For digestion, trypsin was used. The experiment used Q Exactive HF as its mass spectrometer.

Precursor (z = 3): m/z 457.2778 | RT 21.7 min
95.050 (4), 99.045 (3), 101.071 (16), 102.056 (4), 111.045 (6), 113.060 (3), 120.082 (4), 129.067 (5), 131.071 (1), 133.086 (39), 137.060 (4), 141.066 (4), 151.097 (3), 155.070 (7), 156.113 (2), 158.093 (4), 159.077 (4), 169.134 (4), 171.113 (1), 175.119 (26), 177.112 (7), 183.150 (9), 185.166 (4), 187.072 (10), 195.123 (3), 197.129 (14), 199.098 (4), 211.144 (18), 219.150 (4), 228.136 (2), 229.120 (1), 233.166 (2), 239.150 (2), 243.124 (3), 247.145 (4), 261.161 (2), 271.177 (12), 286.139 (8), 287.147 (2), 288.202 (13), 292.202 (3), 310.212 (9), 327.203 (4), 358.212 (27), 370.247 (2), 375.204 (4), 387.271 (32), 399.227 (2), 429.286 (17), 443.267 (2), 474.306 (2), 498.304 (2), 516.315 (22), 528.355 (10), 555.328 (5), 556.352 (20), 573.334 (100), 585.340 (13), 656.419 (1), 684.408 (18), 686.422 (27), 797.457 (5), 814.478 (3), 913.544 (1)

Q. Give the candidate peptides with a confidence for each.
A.
- VPLFVQIGEVIR, 0.99

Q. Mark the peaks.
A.
y5+ 573.334
y3+ 387.271
y6+ 686.422
internal PLF 358.212
y1+ 175.119
y4+ 516.315
b5+ 556.352
b6+ 684.408
internal PL 211.144
Q immonium 101.071
b2+ 197.129
internal PLFVQ 585.340
y2+ 288.202
y2-NH3+ 271.177
internal GE 187.072
a5+ 528.355
internal PL-CO 183.150
b3+ 310.212
internal GEV 286.139
y7-NH3+ 797.457
y5-H2O+ 555.328
internal FV-CO 219.150
a2+ 169.134
internal FVQ 375.204
internal GE-CO 159.077
internal FV 247.145
E immonium 102.056
F immonium 120.082
y1-NH3+ 158.093
y7+ 814.478
b3-H2O+ 292.202
y4-H2O+ 498.304
internal LF 261.161
internal LF-CO 233.166
internal VQ 228.136
y3-NH3+ 370.247
y7-NH3++ 399.227
internal EV 229.120
internal IG 171.113
y8+ 913.544

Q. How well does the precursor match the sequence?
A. m/z calculated: 457.2783. Resulting error: -1.0 ppm.